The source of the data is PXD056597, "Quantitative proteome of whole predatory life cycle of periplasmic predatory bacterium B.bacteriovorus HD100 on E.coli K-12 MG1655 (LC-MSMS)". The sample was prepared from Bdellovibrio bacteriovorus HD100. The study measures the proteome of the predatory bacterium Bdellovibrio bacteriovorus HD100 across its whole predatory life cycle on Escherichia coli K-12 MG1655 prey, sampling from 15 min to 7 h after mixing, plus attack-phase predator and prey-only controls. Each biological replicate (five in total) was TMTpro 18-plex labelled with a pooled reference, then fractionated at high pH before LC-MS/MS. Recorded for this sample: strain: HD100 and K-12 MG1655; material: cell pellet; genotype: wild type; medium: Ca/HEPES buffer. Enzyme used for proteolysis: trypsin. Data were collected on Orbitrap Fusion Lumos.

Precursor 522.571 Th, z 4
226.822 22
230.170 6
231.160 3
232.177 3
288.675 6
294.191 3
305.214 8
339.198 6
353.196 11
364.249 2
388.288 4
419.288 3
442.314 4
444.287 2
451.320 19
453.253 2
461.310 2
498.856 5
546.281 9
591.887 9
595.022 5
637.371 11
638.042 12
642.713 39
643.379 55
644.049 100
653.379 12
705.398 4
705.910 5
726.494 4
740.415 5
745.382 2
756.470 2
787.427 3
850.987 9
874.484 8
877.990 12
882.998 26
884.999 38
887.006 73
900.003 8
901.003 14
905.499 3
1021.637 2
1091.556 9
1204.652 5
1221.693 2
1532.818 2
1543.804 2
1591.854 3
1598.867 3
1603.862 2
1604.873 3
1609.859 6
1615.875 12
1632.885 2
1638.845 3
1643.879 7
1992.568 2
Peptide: [TMTpro]-RDEVTGELK[TMTpro]K[TMTpro]
Certainty: 0.90
Could also be: -
Mods: a TMTpro tag on the N-terminus, a TMTpro tag on K9 and a TMTpro tag on K10; Calculated mass: 2086.2568 Da; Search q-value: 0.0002; Source protein: DUF4423 domain-containing protein (Bd3700, Q6MH58); Protein positions: 204-213; Organism: Bdellovibrio bacteriovorus; Observed mass: 2086.255 Da
Annotated peaks: 451.32 = y1, 353.20 = b3²⁺, 546.28 = b7²⁺, 591.89 = y5²⁺, 1091.56 = b7, 305.21 = intact tag, 288.68 = b2²⁺, 1204.65 = b8, 498.86 = y3²⁺, 442.31 = y2²⁺, 787.43 = b4-NH3, 905.50 = b5, 231.16 = b1²⁺, 756.47 = y8²⁺, 461.31 = b1, 453.25 = b5²⁺